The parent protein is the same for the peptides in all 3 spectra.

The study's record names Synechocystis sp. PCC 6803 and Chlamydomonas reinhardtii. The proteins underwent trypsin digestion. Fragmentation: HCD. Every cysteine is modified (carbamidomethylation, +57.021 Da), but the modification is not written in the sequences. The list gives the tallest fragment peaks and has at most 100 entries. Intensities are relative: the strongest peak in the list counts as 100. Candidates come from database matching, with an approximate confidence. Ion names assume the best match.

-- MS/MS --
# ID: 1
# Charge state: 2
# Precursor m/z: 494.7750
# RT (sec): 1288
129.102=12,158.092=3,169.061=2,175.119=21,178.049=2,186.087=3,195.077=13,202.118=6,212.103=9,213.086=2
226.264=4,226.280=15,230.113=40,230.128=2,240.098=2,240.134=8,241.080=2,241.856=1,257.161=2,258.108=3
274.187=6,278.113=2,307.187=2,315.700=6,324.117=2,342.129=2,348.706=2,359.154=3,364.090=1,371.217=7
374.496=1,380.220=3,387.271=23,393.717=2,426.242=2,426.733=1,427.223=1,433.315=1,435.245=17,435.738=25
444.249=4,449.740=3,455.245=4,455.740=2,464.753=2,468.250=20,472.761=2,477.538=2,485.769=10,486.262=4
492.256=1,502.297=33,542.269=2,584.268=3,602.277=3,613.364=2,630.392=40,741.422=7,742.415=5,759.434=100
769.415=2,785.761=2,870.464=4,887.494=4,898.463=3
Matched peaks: y6 = 759.434; y5 = 630.392; b2 = 230.113; y4 = 502.297; y7-NH3(2+) = 435.738; y3 = 387.271; y1 = 175.119; y7-H2O(2+) = 435.245; prec-H2O(2+) = 485.769; b2-H2O = 212.103; y6-H2O(2+) = 371.217; y6-H2O = 741.422; y2 = 274.187; a2 = 202.118; y5(2+) = 315.700; y6-NH3 = 742.415; y7(2+) = 444.249; prec-NH3(2+) = 486.262; y7 = 887.494; y7-NH3 = 870.464; b3 = 359.154; b5 = 602.277; b5-H2O = 584.268; y1-NH3 = 158.092; internal QE = 258.108; y6(2+) = 380.220; y5-NH3(2+) = 307.187; y2-NH3 = 257.161; y5-NH3 = 613.364; b3-NH3 = 342.129; b2-NH3 = 213.086; internal QE-H2O = 240.098
Plausible peptides:
* TQEKDIVR: 99%

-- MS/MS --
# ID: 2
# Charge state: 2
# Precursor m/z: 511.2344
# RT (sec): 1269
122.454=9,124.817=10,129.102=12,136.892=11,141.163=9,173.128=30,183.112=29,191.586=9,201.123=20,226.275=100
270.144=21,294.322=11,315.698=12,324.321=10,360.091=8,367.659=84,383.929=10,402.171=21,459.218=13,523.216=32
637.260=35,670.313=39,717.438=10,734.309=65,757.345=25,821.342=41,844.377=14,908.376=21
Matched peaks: y7(2+) = 367.659; y7 = 734.309; y8 = 821.342; y7-CH4SO = 670.313; y6 = 637.260; y5 = 523.216; a2 = 173.128; b2-H2O = 183.112; y8-CH4SO = 757.345; b3-H2O = 270.144; y9 = 908.376; y8-H2O(2+) = 402.171; b2 = 201.123; y9-CH4SO = 844.377; y5-CH4SO = 459.218; y1-H2O = 129.102
Plausible peptides:
* LSSPNGGM(ox)DK: 99%

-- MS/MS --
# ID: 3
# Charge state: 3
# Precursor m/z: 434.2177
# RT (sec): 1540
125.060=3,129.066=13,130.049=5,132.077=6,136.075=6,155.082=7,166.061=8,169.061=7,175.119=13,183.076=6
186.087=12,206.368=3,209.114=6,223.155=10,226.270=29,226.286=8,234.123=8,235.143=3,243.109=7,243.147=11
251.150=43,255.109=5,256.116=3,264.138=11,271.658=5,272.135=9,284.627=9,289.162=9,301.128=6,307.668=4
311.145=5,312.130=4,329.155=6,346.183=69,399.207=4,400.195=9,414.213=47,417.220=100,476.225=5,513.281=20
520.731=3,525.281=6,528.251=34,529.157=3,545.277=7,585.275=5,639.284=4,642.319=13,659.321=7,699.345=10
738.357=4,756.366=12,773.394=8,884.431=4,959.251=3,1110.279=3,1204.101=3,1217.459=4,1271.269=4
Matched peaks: y4 = 417.220; y3 = 346.183; b3 = 414.213; b2 = 251.150; y5-NH3 = 528.251; b4 = 513.281; b5 = 642.319; internal AG = 129.066; y1 = 175.119; b7 = 756.366; internal GQ = 186.087; a2 = 223.155; b6 = 699.345; y4-NH3 = 400.195; y2 = 289.162; y2-NH3 = 272.135; y5 = 545.277; y7 = 659.321; internal GGQ = 243.109; internal HY = 301.128; y4(2+) = 209.114; Y immonium = 136.075; y3-NH3 = 329.155; y6-NH3 = 585.275; b7-H2O = 738.357; b8 = 884.431; y4-H2O = 399.207
Plausible peptides:
* LHYVEGGQAGNR: 99%

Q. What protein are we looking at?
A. 60S ribosomal protein L7 (CHLRE_12g537800v5, A0A2K3D598, Chlamydomonas reinhardtii).

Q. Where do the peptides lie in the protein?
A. TQEKDIVR (54-61), LSSPNGGMDK (204-213), LHYVEGGQAGNR (216-227).

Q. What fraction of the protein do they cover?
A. Residues covered: 30; residues in the protein: 239; coverage: 13%.